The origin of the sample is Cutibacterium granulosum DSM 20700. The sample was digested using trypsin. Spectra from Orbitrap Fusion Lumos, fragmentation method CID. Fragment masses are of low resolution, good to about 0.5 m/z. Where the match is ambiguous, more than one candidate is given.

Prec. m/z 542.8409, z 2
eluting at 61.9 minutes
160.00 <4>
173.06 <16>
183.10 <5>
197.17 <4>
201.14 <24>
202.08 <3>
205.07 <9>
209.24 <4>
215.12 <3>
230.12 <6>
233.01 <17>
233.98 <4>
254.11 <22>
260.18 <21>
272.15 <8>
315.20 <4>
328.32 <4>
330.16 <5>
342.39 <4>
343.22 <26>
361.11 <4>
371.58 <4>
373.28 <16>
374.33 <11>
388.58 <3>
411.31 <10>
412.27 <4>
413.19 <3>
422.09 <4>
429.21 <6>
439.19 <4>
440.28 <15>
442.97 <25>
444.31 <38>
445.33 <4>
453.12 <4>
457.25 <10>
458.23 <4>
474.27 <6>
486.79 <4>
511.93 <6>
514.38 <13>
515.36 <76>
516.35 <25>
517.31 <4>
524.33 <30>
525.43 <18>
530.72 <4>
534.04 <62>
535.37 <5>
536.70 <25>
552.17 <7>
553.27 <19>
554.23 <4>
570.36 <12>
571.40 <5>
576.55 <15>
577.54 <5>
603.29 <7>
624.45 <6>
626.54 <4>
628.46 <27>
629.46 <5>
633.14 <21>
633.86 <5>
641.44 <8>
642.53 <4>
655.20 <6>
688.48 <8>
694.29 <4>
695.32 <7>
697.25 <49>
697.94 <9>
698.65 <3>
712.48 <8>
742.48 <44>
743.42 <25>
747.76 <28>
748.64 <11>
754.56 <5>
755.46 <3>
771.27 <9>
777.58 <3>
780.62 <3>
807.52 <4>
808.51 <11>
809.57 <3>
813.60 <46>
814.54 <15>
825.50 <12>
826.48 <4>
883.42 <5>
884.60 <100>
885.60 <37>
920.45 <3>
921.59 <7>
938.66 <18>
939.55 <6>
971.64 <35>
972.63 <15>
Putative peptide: LSAANIAALLK
Assignment confidence: very high, 99%
Other contenders: none in contention
Modified residues: none | Elemental formula: C49H89N13O14 | Calculated monoisotopic mass: 1083.6652 Da | Precursor error: +1.9 ppm | Intensity explained: 66% | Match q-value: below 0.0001 | Neutral mass: 1083.667 Da | Order not shown by the fragments: none
Peak annotations: y2 260.18 | y3 373.28 | y4 444.31 | y5 515.36 | y6 628.46 | y7 742.48 | y8 813.60 | y9 884.60 | y9^2 442.97 | y10 971.64 | b2 201.14 | b3 272.15 | b4 343.22 | b5 457.25 | b6 570.36 | b7 641.44 | b8 712.48 | b9 825.50 | b10 938.66 | b2-H2O 183.10 | b3-H2O 254.11 | b5-H2O 439.19 | b5-NH3 440.28 | b6-NH3 553.27 | b8-NH3 695.32 | b9-H2O 807.52 | b9-NH3 808.51 | b10-NH3 921.59 | a2 173.06 | a4 315.20 | p-H2O^2 534.04 | y4+i 445.33 | b5+i 458.23 | y5+i 516.35 | b6-NH3+i 554.23 | b6+i 571.40 | y6+i 629.46 | b7+i 642.53 | y7+i 743.42 | b9-NH3+i 809.57 | y8+i 814.54 | b9+i 826.48 | y9+i 885.60 | b10+i 939.55 | y10+i 972.63